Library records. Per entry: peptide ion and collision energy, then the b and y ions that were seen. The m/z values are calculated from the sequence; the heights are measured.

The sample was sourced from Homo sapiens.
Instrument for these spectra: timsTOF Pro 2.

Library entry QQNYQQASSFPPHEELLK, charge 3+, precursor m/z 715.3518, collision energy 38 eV
534.231 (543) b4, 598.819 (802) y10++, 642.335 (729) y11++, 865.478 (1000) y7, 962.531 (667) y8, 1035.449 (938) b9,
1109.599 (370) y9, 1196.631 (667) y10, 1283.663 (543) y11

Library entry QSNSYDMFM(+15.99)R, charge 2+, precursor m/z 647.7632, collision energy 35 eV
322.154 (796) y2, 469.223 (893) y3, 600.263 (591) y4, 695.263 (903) b6, 715.290 (1000) y5, 878.354 (387) y6,
965.386 (602) y7, 1079.428 (548) y8, 1166.460 (925) y9

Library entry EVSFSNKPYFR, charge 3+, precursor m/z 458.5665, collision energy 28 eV
355.703 (1000) y5++, 456.240 (767) y7++, 485.251 (508) y3, 573.291 (408) y9++, 582.303 (875) y4, 710.398 (925) y5,
824.441 (367) y6, 889.441 (467) b8, 911.473 (683) y7

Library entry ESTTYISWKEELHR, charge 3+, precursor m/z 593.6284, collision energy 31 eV
425.262 (401) y3, 542.780 (284) y8++, 554.305 (426) y4, 599.322 (469) y9++, 680.854 (407) y10++, 683.347 (271) y5,
731.378 (1000) y11++, 781.902 (556) y12++, 811.442 (426) y6, 1354.616 (340) b11

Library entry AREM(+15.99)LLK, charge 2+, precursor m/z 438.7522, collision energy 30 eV
260.197 (1000) y2, 373.281 (527) y3, 504.223 (465) b4, 520.316 (504) y4, 617.308 (845) b5, 730.392 (535) b6

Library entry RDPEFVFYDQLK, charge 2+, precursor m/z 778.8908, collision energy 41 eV
260.197 (378) y2, 272.135 (945) b2, 388.255 (451) y3, 498.231 (408) b4, 503.282 (555) y4, 645.299 (884) b5,
666.346 (628) y5, 744.367 (1000) b6, 813.414 (506) y6, 891.436 (1000) b7, 912.483 (378) y7, 1054.499 (378) b8,
1059.551 (372) y8, 1169.526 (683) b9, 1285.646 (140) y10, 1297.585 (494) b10, 1400.673 (281) y11, 1410.669 (293) b11

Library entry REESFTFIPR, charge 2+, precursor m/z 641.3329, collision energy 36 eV
502.226 (250) b4, 532.324 (600) y4, 633.372 (970) y5, 750.342 (460) b6, 780.440 (470) y6, 867.472 (900) y7,
897.410 (260) b7, 996.515 (1000) y8, 1010.494 (440) b8, 1125.557 (690) y9

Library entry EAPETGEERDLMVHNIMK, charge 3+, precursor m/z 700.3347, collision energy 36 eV
371.207 (254) y6++, 391.237 (371) y3, 505.280 (228) y4, 557.736 (527) b10++, 614.278 (1000) b11++, 642.339 (196) y5,
693.355 (558) y11++, 741.408 (460) y6, 757.876 (223) y12++, 786.387 (821) y13++, 836.911 (335) y14++, 872.448 (250) y7,
901.432 (469) y15++, 949.959 (344) y16++, 985.477 (428) y17++, 985.532 (303) y8, 1100.559 (192) y9, 1358.589 (223) b12

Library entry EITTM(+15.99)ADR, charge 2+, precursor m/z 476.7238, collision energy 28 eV
290.146 (700) y2, 361.183 (1000) y3, 508.218 (90) y4, 609.266 (390) y5, 710.314 (660) y6

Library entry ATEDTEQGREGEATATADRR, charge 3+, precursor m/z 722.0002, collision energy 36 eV
417.162 (71) b4, 524.263 (465) y10++, 588.784 (1000) y11++, 618.332 (614) y5, 647.252 (354) b6, 652.273 (646) b12++,
689.369 (567) y6, 738.316 (662) b14++, 861.454 (173) y8, 874.420 (693) y16++, 917.390 (599) b18++, 988.433 (977) b9,
995.441 (701) b19++, 996.454 (543) y18++, 1047.518 (150) y10

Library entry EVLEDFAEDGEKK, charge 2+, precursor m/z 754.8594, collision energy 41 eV
229.118 (649) b2, 275.208 (1000) y2, 342.202 (461) b3, 404.250 (829) y3, 461.272 (162) y4, 471.245 (530) b4,
576.299 (607) y5, 586.272 (547) b5, 705.341 (778) y6, 733.340 (504) b6, 776.378 (744) y7, 804.377 (761) b7,
923.447 (513) y8, 1038.474 (906) y9, 1048.447 (530) b9, 1167.516 (615) y10, 1280.600 (376) y11, 1362.606 (342) b12

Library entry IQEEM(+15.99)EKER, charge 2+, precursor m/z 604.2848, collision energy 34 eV
561.299 (570) y4, 708.334 (690) y5, 837.377 (1000) y6, 966.420 (520) y7, 1094.478 (410) y8

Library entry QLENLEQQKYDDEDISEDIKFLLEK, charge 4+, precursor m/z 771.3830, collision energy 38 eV
242.150 (459) b2, 276.155 (327) y2, 371.193 (453) b3, 389.247 (509) y6++, 445.789 (604) y7++, 485.235 (459) b4,
502.324 (302) y4, 503.303 (780) y8++, 556.291 (585) b9++, 567.824 (283) y9++, 598.320 (698) b5, 611.340 (830) y10++,
637.822 (503) b10++, 649.392 (692) y5, 667.882 (717) y11++, 695.336 (428) b11++, 725.395 (1000) y12++, 727.362 (384) b6,
777.487 (673) y6, 789.917 (956) y13++, 817.371 (547) b13++, 847.430 (698) y14++, 855.421 (113) b7, 874.884 (516) b14++,
890.571 (226) y7, 904.944 (648) y15++, 983.479 (358) b8, 986.475 (667) y16++, 1005.598 (566) y8, 1050.523 (610) y17++,
1096.977 (585) b18++, 1114.552 (535) y18++, 1134.641 (327) y9, 1178.581 (528) y19++, 1221.672 (239) y10, 1243.103 (654) y20++,
1449.784 (296) y12